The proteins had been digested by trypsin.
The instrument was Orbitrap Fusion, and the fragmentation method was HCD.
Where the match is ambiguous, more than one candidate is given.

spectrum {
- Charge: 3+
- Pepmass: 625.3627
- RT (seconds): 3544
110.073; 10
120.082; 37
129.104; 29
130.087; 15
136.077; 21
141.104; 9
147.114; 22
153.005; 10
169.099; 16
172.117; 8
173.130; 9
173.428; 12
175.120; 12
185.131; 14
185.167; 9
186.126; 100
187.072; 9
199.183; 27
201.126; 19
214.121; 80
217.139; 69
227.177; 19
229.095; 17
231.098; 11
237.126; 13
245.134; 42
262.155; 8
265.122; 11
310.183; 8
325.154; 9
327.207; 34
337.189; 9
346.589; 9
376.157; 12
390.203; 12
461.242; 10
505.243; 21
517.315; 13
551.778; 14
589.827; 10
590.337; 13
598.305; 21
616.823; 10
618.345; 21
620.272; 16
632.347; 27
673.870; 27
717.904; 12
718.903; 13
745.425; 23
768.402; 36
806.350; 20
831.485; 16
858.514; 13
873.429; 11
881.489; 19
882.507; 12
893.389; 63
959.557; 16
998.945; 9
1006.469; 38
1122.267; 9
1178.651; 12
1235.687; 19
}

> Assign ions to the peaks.
147.114 y1 | 390.203 y3 | 461.242 y4 | 598.305 y5 | 768.402 y7 | 881.489 y8 | 1178.651 y11 | 589.827 y11++ | 1235.687 y12 | 618.345 y12++ | 717.904 y14++ | 214.121 b2 | 327.207 b3 | 129.104 y1-H2O | 130.087 y1-NH3 | 673.870 y13-NH3++ | 310.183 b3-NH3 | 186.126 a2 | 110.073 immonium H

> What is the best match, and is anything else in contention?
NVILAQGPSLIGIHANEK
Estimated probability: 99%

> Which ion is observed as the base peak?
m/z 186.126 is due to a2, that is, the first 2 residues (NV), charge 1+, minus CO.

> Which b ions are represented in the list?
b2 and b3.

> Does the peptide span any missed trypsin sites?
No.